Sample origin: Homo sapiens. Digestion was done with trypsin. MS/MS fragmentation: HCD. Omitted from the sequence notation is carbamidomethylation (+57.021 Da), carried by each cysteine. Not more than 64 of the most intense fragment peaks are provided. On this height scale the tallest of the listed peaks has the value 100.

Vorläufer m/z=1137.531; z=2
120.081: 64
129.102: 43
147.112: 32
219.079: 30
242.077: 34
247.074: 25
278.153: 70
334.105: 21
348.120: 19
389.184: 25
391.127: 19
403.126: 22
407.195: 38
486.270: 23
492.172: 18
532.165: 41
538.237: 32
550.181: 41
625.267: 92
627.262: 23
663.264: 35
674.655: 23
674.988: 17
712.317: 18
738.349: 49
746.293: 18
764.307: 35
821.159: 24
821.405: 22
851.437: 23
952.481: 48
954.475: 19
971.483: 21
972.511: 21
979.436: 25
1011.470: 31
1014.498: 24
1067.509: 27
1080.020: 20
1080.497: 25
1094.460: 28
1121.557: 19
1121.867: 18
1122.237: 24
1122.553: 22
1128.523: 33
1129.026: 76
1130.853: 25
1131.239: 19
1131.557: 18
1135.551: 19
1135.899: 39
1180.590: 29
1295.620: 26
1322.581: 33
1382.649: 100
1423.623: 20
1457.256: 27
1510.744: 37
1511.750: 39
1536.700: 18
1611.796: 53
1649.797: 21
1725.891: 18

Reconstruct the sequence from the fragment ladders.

The neutral mass calculated from the precursor m/z 1137.531 and charge 2+ is 2273.047 Da.

y ladder (C-terminus first), start = water + proton (19.018):
y1 147.112: +128.094 = K
y2 278.153: +131.041 = M
y3 407.195: +129.042 = E
y4 538.237: +131.042 = M
y5 625.267: +87.030 = S
y6 738.349: +113.082 = L/I
y7 851.437: +113.088 = L/I
y8 952.481: +101.044 = T
y9 1067.509: +115.028 = D
y10 1180.590: +113.081 = L/I
y11 1295.620: +115.030 = D
y12 1382.649: +87.029 = S
y13 1510.744: +128.095 = K
y14 1611.796: +101.052 = T
Remaining mass between the last y ion and MH+: 662.26 = a gap, not read here

b series from the N-terminal end, starting value H+ (1.007):
b2 247.074: +246.067 = a mass that would fit D + M
b3 334.105: +87.031 = S
b5 550.181: +216.076 = a mass that would fit D + T, or E + S
b6 663.264: +113.083 = L/I
b7 764.307: +101.043 = T
b9 979.436: +215.129 = a mass that would fit K + S
b10 1094.460: +115.024 = D
b12 1322.581: +228.121 = a mass that would fit D + L/I, or E + V
b13 1423.623: +101.042 = T
b14 1536.700: +113.077 = L/I
b15 1649.797: +113.097 = L/I

Partial sequence: <246.067>S<216.076>LTKSDLDTLLSMEMK. I and L are not distinguished.

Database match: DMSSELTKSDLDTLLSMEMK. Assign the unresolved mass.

Gap 246.067 -> DM (246.067)
Gap 216.076 -> SE (216.075)
Calculated mass 2273.048 Da; observed 2273.047 Da.

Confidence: 0.99
Fragment matches:
- y1 +K, 147.112
- y2 +M, 278.153
- y3 +E, 407.195
- y4 +M, 538.237
- y5 +S, 625.267
- y6 +L, 738.349
- y7 +L, 851.437
- y8 +T, 952.481
- y9 +D, 1067.509
- y10 +L, 1180.590
- y11 +D, 1295.620
- y12 +S, 1382.649
- y13 +K, 1510.744
- y14 +T, 1611.796
- y18++, 1014.498
- y19++ +M, 1080.020
- b2 +DM, 247.074
- b3 +S, 334.105
- b5 +SE, 550.181
- b6 +L, 663.264
- b7 +T, 764.307
- b9 +KS, 979.436
- b10 +D, 1094.460
- b12 +LD, 1322.581
- b13 +T, 1423.623
- b13++, 712.317
- b14 +L, 1536.700
- b15 +L, 1649.797
- y1-H2O, 129.102
- y3-H2O, 389.184
- b4-H2O, 403.126
- b5-H2O, 532.165
- b7-H2O, 746.293
- a2, 219.079
- parent-H2O++, 1128.523
- parent-NH3++, 1129.026
- int SME, 348.120
- y13 iso1, 1511.750